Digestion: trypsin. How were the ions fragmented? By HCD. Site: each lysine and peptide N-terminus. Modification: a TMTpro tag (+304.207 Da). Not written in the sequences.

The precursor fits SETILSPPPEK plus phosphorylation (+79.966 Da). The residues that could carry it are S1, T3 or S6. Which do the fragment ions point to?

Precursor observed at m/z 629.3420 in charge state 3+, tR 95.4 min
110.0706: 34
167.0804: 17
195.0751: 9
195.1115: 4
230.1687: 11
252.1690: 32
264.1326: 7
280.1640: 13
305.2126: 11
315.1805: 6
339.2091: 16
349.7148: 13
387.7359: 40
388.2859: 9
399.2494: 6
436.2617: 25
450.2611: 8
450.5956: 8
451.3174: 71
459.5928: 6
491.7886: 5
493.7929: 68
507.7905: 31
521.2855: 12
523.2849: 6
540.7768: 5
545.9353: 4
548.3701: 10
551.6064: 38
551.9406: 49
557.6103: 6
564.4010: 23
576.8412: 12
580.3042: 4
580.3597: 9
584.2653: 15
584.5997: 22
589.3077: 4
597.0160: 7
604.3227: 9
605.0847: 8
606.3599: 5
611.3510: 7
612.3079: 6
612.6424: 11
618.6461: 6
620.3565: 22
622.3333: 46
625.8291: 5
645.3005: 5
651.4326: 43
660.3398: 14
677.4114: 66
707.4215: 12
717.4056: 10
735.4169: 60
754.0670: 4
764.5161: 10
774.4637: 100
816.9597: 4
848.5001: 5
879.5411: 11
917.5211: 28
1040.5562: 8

The modification is placed on S6, which gives SETILS[+79.9663]PPPEK. b3 at 622.3333, b4 at 735.4169 and b5 at 848.5001 can be matched with the modification on S6, but not with it on T3. ion(s): b2 at 521.2855, b3 at 622.3333 and b4 at 735.4169 | fits: S6 | does not fit: S1.

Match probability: 99%
Fragment ions:
m/z 195.11: PP internal
m/z 305.21: whole tag
m/z 339.21: y3 2+
m/z 387.74: y4 2+
m/z 436.26: y5 2+
m/z 451.32: y1
m/z 521.29: b2
m/z 580.36: y2
m/z 604.32: b3-H2O
m/z 622.33: b3
m/z 677.41: y3
m/z 707.42: a4
m/z 717.41: b4-H2O
m/z 735.42: b4
m/z 774.46: y4
m/z 848.50: b5
m/z 917.52: b6-H3PO4